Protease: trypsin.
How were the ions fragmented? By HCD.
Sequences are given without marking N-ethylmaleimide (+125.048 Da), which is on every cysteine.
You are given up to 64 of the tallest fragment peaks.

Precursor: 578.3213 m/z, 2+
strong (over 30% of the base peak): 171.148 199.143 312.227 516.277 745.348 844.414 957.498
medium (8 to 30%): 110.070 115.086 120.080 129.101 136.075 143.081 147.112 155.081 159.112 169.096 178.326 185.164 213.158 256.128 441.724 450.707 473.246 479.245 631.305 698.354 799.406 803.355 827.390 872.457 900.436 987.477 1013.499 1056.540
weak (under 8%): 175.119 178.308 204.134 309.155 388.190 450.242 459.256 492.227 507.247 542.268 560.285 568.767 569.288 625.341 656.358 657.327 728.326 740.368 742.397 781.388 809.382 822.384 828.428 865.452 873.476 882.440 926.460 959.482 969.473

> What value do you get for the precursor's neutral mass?
That works out to 1154.628 Da: (m/z − 1.00728) × 2.

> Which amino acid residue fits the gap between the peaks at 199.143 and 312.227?
Delta = 113.084; match: leucine or isoleucine (L/I) (residue mass 113.084).

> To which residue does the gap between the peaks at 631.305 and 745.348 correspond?
The residue matching the gap of 114.043 is asparagine (N), residue mass 114.043.

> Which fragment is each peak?
y1 at 147.112 | y2 at 204.134 | y5 at 459.256 | y6 at 516.277 | y7 at 631.305 | y8 at 745.348 | y9 at 844.414 | y10 at 957.498 | y10(2+) at 479.245 | b2 at 199.143 | b3 at 312.227 | y1-18 at 129.101 | y8-17 at 728.326 | y9-17 at 827.390 | a2 at 171.148 | int(GP) at 155.081 | int(VL-28) at 185.164 | int(VL) at 213.158 | int(PSA) at 256.128

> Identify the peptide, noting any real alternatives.
VVLVNDGPSAGK
Posterior probability: 0.99

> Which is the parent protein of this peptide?
Large subunit ribosomal protein L14e (Rt10032_c09g4031, A0A511KKP1, Rhodotorula toruloides), residues 15 to 26; number of other genes with the same peptide: 2.

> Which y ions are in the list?
y1, y2, y5, y6, y7, y8, y9 and y10.

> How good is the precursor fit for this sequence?
Calculation gives m/z 578.3220, hence an error of -1.3 ppm.

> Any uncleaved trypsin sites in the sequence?
Missed sites: 0.